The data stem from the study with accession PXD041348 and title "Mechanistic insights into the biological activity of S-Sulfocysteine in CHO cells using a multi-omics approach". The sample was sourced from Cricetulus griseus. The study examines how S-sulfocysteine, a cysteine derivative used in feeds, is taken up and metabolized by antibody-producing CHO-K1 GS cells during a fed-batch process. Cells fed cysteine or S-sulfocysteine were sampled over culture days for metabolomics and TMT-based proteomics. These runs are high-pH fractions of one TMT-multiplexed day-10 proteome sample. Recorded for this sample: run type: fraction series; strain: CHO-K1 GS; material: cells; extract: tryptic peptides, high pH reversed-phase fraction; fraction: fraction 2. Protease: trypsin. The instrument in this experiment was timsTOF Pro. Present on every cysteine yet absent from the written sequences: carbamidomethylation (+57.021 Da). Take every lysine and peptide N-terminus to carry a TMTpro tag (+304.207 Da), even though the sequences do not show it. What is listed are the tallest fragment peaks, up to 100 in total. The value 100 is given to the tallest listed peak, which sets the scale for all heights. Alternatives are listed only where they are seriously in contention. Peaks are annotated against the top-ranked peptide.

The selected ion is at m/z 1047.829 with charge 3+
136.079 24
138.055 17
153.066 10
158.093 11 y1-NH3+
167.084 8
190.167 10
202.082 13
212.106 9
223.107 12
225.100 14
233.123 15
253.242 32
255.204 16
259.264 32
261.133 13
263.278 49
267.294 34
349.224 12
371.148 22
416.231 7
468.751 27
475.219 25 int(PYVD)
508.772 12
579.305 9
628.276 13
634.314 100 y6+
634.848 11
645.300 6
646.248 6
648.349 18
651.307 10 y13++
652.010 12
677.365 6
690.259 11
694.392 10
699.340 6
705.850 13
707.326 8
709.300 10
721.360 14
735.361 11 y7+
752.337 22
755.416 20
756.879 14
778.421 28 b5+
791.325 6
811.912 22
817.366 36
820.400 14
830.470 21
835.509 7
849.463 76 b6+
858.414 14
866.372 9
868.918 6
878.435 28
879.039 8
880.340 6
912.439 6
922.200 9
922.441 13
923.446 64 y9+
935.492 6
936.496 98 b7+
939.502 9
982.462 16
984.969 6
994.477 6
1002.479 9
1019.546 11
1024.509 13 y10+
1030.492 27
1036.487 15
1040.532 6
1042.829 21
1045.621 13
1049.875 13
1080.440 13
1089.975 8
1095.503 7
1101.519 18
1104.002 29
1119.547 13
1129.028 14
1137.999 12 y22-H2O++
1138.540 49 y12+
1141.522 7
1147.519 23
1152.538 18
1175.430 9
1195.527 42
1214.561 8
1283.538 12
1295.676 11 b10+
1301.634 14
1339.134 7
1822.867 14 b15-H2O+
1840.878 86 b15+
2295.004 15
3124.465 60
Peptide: SADVTASPYVDTQNSYGGTTSTPSSTSR
Estimated confidence: fairly high
Theoretical neutral mass: 3140.4706 Da; Bonds covered: 10 of 27; Organism: Cricetulus griseus; Residues whose order the peaks leave open: S1-T5, P8-V10, D11-S15, T20-S21, P23-R28